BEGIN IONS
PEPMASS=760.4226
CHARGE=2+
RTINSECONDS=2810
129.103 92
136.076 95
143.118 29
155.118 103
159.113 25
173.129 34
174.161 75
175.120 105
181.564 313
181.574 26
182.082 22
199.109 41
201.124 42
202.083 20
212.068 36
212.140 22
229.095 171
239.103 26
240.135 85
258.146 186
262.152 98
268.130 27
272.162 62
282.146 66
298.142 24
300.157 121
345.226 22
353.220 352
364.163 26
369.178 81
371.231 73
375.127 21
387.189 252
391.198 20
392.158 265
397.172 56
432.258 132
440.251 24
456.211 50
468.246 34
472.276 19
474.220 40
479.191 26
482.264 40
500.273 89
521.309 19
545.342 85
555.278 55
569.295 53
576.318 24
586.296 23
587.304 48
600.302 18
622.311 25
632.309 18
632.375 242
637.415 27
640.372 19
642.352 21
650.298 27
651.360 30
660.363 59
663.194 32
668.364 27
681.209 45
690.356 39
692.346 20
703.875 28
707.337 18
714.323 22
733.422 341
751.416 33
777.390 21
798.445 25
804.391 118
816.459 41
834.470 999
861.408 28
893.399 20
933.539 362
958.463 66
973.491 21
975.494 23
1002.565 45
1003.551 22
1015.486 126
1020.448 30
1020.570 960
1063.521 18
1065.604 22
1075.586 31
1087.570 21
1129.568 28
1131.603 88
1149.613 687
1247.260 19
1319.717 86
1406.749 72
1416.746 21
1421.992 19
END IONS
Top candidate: ISK[Acetyl]ESVTTSLK[Acetyl]SR - 90%
Elemental formula: C64H114N18O24; Calculated mass: 1518.8253 Da; Intensity explained: 69%; Bond coverage: 12 of 12; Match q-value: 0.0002; Protein match: General transcription and DNA repair factor IIH subunit TFB4 (TFB4, Q12004); Protein's organism: Saccharomyces cerevisiae; Residues the ladder does not order: none
Fragment annotation: 175.120 = y1; 262.152 = y2; 432.258 = y3; 545.342 = y4; 632.375 = y5; 733.422 = y6; 834.470 = y7; 933.539 = y8; 1020.570 = y9; 1149.613 = y10; 1319.717 = y11; 660.363 = y11²⁺; 1406.749 = y12; 703.875 = y12²⁺; 201.124 = b2; 371.231 = b3; 500.273 = b4; 587.304 = b5; 975.494 = b9; 816.459 = y7-H2O; 1002.565 = y9-H2O; 1003.551 = y9-NH3; 1131.603 = y10-H2O; 651.360 = y11-H2O²⁺; 353.220 = b3-H2O; 482.264 = b4-H2O; 569.295 = b5-H2O; 668.364 = b6-H2O; 173.129 = a2; 472.276 = a4; 751.416 = precursor-H2O²⁺; 240.135 = internal-SK[Acetyl]-H2O; 258.146 = internal-SK[Acetyl]; 272.162 = internal-K[Acetyl]E-CO; 282.146 = internal-K[Acetyl]E-H2O; 300.157 = internal-K[Acetyl]E; 369.178 = internal-SK[Acetyl]E-H2O; 387.189 = internal-SK[Acetyl]E; 474.220 = internal-SK[Acetyl]ES; 143.118 = imm K(ac)

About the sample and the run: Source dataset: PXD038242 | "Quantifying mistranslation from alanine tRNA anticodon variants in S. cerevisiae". The specimen is from Saccharomyces cerevisiae. Cleaved with trypsin. The peptide ions were fragmented by HCD; the mass spectrometer was Orbitrap Eclipse.